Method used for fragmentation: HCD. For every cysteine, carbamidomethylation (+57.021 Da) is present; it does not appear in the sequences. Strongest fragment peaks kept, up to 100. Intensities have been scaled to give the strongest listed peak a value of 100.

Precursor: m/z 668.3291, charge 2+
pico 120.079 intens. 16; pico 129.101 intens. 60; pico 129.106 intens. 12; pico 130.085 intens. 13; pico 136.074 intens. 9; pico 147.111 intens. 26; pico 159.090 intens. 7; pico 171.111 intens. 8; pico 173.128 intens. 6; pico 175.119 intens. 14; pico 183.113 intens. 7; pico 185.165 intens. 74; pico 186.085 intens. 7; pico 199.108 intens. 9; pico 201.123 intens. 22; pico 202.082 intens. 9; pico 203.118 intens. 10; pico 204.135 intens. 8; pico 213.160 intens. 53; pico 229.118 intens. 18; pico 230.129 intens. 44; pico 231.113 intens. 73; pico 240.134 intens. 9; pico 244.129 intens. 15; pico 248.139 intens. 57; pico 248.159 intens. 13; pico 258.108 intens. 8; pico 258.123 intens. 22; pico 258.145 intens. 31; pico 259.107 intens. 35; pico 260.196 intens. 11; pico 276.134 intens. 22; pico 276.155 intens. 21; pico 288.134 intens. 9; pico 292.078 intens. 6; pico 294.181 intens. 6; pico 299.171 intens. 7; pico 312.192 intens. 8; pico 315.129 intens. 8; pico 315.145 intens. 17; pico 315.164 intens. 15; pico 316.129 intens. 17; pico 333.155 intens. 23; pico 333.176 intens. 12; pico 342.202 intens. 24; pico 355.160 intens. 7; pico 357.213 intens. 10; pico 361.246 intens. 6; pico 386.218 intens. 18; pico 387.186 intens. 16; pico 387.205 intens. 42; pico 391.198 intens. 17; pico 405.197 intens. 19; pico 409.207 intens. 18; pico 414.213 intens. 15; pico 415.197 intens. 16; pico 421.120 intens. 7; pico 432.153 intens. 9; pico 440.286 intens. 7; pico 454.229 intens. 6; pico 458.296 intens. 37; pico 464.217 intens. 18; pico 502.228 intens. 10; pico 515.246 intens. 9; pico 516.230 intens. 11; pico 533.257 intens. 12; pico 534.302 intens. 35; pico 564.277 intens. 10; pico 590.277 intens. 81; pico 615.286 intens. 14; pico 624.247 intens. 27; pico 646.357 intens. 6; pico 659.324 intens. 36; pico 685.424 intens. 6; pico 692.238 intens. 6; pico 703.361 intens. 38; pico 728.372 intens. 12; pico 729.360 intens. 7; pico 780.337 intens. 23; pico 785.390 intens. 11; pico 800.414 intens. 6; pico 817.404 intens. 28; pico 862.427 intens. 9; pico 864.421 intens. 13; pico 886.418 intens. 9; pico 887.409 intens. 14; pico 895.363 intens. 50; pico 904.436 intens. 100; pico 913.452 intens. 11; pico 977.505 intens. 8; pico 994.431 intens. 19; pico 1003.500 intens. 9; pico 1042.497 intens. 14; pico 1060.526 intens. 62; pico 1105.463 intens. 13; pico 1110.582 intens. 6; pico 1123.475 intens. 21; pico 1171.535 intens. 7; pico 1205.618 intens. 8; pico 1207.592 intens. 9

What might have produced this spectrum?
QFGVSNLGQEEK
Certainty: 0.99

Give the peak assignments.
| m/z | ion |
|---|---|
| 904.44 | y8+ |
| 590.28 | y5+ |
| 129.10 | y1-H2O+ |
| 248.14 | a2+ |
| 703.36 | y6+ |
| 659.32 | precursor-H2O++ |
| 259.11 | b2-NH3+ |
| 258.15 | y2-H2O+ |
| 817.40 | y7+ |
| 147.11 | y1+ |
| 333.16 | b3+ |
| 276.13 | b2+ |
| 258.12 | b2-H2O+ |
| 276.16 | y2+ |
| 405.20 | y3+ |
| 409.21 | y7++ |
| 316.13 | b3-NH3+ |
| 391.20 | internal FGVS |
| 315.15 | b3-H2O+ |
| 387.19 | y3-H2O+ |
| 120.08 | F immonium |
| 415.20 | b4-NH3+ |
| 414.21 | b4-H2O+ |
| 244.13 | internal GVS |
| 315.16 | internal SNL |
| 615.29 | b6-H2O+ |
| 1042.50 | b10-H2O+ |
| 887.41 | y8-NH3+ |
| 130.09 | y1-NH3+ |
| 728.37 | b7-H2O+ |
| 533.26 | y4+ |
| 516.23 | y4-NH3+ |
| 913.45 | b9-H2O+ |
| 785.39 | b8-H2O+ |
| 502.23 | b5-NH3+ |
| 886.42 | y8-H2O+ |
| 1003.50 | y9+ |
| 515.25 | y4-H2O+ |
| 1207.59 | y11+ |
| 202.08 | internal SN |
| 258.11 | internal QE |
| 315.13 | internal GQE |
| 171.11 | internal LG |
| 1171.54 | b11-H2O+ |
| 729.36 | b7-NH3+ |
| 186.09 | internal GQ |
| 299.17 | internal LGQ |

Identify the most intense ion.
The ion y8+ accounts for m/z 904.436: the last 8 residues (SNLGQEEK), charge 1+.

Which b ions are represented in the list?
b2 and b3.

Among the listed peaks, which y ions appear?
y1, y2, y3, y4, y5, y6, y7, y8, y9 and y11.